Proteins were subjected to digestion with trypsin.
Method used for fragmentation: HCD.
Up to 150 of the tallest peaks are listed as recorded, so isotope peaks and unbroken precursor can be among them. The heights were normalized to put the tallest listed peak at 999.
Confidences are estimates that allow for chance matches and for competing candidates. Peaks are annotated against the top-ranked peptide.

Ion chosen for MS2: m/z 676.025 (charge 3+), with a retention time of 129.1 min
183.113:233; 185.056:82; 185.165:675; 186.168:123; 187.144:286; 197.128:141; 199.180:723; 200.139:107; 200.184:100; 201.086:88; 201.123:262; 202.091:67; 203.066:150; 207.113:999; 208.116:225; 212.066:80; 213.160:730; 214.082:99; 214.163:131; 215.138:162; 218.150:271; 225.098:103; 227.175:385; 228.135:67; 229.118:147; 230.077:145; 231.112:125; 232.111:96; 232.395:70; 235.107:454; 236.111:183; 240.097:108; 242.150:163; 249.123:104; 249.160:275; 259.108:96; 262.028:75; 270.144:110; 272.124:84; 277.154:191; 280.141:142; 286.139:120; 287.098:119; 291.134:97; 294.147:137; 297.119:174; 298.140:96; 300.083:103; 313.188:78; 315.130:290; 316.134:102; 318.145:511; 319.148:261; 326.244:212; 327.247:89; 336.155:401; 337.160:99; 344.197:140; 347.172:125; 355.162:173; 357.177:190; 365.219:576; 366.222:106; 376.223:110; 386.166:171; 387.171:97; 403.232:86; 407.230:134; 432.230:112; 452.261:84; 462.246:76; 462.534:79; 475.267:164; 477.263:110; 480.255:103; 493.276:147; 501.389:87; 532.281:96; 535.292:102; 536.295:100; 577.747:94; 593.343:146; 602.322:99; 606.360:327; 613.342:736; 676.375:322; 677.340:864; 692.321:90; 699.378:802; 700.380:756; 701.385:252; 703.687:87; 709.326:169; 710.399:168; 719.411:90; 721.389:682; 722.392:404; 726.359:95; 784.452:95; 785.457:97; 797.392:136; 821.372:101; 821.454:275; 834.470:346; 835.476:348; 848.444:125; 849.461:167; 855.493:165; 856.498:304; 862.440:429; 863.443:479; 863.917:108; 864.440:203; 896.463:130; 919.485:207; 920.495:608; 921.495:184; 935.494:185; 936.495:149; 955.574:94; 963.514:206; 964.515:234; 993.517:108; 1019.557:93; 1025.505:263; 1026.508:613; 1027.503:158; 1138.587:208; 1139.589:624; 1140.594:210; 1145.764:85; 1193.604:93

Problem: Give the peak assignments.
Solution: y_2 +AK = 218.15; y_3 +F = 365.22; y_3++ = 183.11; y_4 +Q = 493.28; y_5 +L = 606.36; y_6 +D = 721.39; y_7 +I = 834.47; y_8 +E = 963.51; b_2 +LL = 227.18; b_6 = 593.34; b_8 +LD = 821.45; b_9 +N = 935.49; b_10++ +Q = 532.28; y_2-H2O = 200.14; y_2-NH3 = 201.12; y_4-H2O = 475.27; a_2 = 199.18; int AAH = 280.14; int QFA = 347.17; int DLQ = 357.18; a_2 M+1 = 200.18; y_3 M+1 = 366.22; y_6 M+1 = 722.39; y_7 M+1 = 835.48; b_9 M+1 = 936.50; y_8 M+1 = 964.52

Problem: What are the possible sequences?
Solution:
1. LLAAHSLDNQEIDLQFAK (confidence 99%)
Probable second peptide in the scan: LVLYYPQEIGR (2+), giving b_2 = 213.16; b_3 = 326.24; y_5 = 602.32; y_6 = 699.38; y_7 = 862.44; y_8 = 1025.51; y_9 = 1138.59